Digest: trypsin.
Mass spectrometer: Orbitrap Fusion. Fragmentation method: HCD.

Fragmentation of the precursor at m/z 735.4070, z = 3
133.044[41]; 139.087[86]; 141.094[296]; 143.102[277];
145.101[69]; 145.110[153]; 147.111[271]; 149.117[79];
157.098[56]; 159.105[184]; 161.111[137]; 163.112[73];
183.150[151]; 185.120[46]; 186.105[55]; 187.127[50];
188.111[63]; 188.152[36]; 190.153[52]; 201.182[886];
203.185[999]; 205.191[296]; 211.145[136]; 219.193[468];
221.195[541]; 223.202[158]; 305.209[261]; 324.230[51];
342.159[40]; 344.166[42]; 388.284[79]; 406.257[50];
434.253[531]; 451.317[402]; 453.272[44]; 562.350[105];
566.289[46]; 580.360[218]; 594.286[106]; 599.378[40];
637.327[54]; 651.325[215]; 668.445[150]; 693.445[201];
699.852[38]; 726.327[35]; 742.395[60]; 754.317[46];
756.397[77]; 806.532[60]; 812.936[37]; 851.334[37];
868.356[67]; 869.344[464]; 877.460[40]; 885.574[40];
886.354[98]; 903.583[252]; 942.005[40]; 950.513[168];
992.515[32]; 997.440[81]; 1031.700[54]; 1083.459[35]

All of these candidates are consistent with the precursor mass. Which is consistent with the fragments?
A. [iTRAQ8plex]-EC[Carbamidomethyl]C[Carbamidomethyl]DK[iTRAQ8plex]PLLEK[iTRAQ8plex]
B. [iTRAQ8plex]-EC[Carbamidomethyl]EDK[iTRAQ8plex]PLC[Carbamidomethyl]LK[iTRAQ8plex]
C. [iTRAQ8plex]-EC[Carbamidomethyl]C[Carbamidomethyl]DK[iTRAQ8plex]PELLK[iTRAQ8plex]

Choice A ([iTRAQ8plex]-EC[Carbamidomethyl]C[Carbamidomethyl]DK[iTRAQ8plex]PLLEK[iTRAQ8plex]). Ion matches (b and y): 15 for A, 4 for B and 11 for C.

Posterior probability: 99%
Assignments: 434.253 (b1+) | 869.344 (b4+) | 451.317 (y1+) | 903.583 (y5+) | 580.360 (y2+) | 651.325 (b5++) | 693.445 (y3+) | 668.445 (y6++) | 594.286 (b2+) | 562.350 (y2-H2O+) | 756.397 (b7++) | 806.532 (y4+) | 324.230 (int(PLL)) | 406.257 (a1+) | 754.317 (b3+) | 566.289 (a2+) | 453.272 (int(PLLE)) | 133.044 (C(cam) immonium) | 877.460 (b9++) | 885.574 (y5-H2O+) | 699.852 (b6++) | 812.936 (b8++) | 851.334 (b4-H2O+) | 726.327 (a3+)